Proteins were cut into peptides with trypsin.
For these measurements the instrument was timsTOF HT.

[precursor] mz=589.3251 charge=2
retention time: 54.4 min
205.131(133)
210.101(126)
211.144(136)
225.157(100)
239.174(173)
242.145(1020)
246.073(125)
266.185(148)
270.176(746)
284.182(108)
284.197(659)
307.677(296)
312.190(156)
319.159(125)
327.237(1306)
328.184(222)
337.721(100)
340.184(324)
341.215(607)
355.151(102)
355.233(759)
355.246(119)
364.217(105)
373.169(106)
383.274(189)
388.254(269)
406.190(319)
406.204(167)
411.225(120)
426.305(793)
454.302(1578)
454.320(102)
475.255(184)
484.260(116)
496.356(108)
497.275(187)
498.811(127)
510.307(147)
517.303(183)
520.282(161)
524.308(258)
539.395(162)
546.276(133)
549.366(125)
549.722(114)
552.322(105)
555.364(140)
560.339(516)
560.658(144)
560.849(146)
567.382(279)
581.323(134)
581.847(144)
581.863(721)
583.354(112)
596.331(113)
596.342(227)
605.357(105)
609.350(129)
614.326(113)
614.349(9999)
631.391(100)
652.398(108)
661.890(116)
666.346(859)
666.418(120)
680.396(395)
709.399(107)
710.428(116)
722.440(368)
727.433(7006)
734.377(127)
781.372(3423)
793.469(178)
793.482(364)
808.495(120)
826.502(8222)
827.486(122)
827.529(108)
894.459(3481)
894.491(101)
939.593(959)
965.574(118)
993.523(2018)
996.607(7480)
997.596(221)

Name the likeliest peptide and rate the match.
1. ALVLDFISGDK, 0.99

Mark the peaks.
266.185 b3-H2O, 284.197 b3, 319.159 y3, 406.190 y4, 666.346 y6, 781.372 y7, 894.459 y8, 993.523 y9